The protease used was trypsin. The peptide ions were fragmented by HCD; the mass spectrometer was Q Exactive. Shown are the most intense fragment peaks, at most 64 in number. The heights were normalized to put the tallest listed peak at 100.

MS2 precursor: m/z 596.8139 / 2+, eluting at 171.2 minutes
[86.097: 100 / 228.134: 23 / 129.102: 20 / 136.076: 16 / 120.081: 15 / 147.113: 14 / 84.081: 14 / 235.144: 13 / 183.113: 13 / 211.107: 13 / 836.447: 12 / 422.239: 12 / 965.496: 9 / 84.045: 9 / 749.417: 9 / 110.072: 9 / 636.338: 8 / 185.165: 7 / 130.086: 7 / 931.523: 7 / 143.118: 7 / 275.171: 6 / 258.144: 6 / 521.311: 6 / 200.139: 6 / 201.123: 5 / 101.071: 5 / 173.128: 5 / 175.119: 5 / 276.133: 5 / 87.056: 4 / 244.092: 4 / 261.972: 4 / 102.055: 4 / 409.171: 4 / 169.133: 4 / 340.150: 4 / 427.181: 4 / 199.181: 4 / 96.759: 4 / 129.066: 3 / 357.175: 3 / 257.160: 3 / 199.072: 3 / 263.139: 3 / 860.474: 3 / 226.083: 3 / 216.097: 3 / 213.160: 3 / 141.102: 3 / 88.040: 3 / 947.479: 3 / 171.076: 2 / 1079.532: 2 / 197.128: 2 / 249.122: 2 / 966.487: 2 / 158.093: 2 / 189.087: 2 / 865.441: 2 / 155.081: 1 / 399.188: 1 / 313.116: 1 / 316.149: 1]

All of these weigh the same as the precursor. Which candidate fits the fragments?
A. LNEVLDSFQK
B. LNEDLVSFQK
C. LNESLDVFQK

Answer: C, LNESLDVFQK.

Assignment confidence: 99%
Fragment matches:
immonium E-18	84.045
immonium K-17	84.081
immonium L/I	86.097
immonium N	87.056
immonium D	88.040
immonium Q	101.071
immonium E	102.055
immonium F	120.081
y1-18	129.102
y1-17	130.086
y1	147.113
int(SL-28)	173.128
int(SL-18)	183.113
a2	200.139
int(SL)	201.123
b2-17	211.107
int(NE-28)	216.097
int(NE-18)	226.083
b2	228.134
int(NE)	244.092
y2-18	257.160
y2-17	258.144
y2	275.171
int(FQ)	276.133
int(SLD)	316.149
b3-17	340.150
b3	357.175
y3	422.239
b4-17	427.181
y4	521.311
y5	636.338
y6	749.417
y7	836.447
y8-18	947.479
y8	965.496
y9	1079.532